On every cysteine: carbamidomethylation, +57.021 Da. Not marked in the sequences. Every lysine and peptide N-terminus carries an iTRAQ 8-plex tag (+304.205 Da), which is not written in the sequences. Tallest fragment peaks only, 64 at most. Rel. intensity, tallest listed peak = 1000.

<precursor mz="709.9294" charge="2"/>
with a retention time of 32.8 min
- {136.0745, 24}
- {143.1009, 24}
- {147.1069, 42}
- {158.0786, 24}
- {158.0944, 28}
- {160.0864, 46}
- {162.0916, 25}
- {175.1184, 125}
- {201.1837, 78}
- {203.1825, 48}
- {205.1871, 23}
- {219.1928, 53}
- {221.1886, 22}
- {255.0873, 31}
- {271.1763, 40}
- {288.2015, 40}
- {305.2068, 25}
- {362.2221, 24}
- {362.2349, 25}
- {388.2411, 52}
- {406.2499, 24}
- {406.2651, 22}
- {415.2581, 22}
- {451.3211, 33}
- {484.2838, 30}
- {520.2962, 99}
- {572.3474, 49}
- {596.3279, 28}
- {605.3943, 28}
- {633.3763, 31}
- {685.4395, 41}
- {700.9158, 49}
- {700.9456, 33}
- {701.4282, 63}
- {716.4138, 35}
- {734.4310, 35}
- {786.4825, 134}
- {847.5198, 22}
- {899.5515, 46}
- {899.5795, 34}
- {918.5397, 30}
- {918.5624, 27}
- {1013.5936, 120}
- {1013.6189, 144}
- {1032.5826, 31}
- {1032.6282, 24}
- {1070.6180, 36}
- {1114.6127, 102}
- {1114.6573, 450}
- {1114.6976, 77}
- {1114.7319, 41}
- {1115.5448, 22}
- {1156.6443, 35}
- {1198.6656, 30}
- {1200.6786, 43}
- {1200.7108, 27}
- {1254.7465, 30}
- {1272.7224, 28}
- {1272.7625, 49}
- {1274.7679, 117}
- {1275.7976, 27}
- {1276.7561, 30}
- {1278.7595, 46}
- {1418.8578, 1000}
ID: TNITLANVIR
ID confidence: high, 99%
PTMs: only the fixed ones
Calculated monoisotopic mass: 1417.8560 Da
Precursor error: -8.3 ppm
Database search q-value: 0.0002
Protein: Actin-binding protein WASF2 (Wasf2, Q8BH43)
Position in protein: 29-38
Protein's organism: Mus musculus
Stretches of unproven order: none
What each peak is:
- {136.0745, 24} [?]
- {143.1009, 24} [?]
- {147.1069, 42} [?]
- {158.0786, 24} [?]
- {158.0944, 28} [y(1)-NH3]
- {160.0864, 46} [?]
- {162.0916, 25} [?]
- {175.1184, 125} [y(1)]
- {201.1837, 78} [?]
- {203.1825, 48} [?]
- {205.1871, 23} [?]
- {219.1928, 53} [?]
- {221.1886, 22} [?]
- {255.0873, 31} [?]
- {271.1763, 40} [y(2)-NH3]
- {288.2015, 40} [y(2)]
- {305.2068, 25} [?]
- {362.2221, 24} [?]
- {362.2349, 25} [?]
- {388.2411, 52} [?]
- {406.2499, 24} [?]
- {406.2651, 22} [b(1)]
- {415.2581, 22} [?]
- {451.3211, 33} [?]
- {484.2838, 30} [y(4)-NH3]
- {520.2962, 99} [b(2)]
- {572.3474, 49} [y(5)]
- {596.3279, 28} [?]
- {605.3943, 28} [a(3)]
- {633.3763, 31} [b(3)]
- {685.4395, 41} [y(6)]
- {700.9158, 49} [?]
- {700.9456, 33} [?]
- {701.4282, 63} [precursor-NH3²⁺]
- {716.4138, 35} [b(4)-H2O]
- {734.4310, 35} [b(4)]
- {786.4825, 134} [y(7)]
- {847.5198, 22} [b(5)]
- {899.5515, 46} [?]
- {899.5795, 34} [y(8)]
- {918.5397, 30} [?]
- {918.5624, 27} [b(6)]
- {1013.5936, 120} [?]
- {1013.6189, 144} [y(9)]
- {1032.5826, 31} [b(7)]
- {1032.6282, 24} [?]
- {1070.6180, 36} [?]
- {1114.6127, 102} [?]
- {1114.6573, 450} [b(8)-NH3]
- {1114.6976, 77} [?]
- {1114.7319, 41} [?]
- {1115.5448, 22} [?]
- {1156.6443, 35} [?]
- {1198.6656, 30} [?]
- {1200.6786, 43} [?]
- {1200.7108, 27} [?]
- {1254.7465, 30} [?]
- {1272.7224, 28} [?]
- {1272.7625, 49} [?]
- {1274.7679, 117} [?]
- {1275.7976, 27} [?]
- {1276.7561, 30} [?]
- {1278.7595, 46} [?]
- {1418.8578, 1000} [precursor]

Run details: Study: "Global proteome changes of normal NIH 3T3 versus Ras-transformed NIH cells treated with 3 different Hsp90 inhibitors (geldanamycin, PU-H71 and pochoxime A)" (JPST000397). The sample was prepared from Mus musculus. The digesting enzyme was trypsin. The measurements were made on TripleTOF 5600.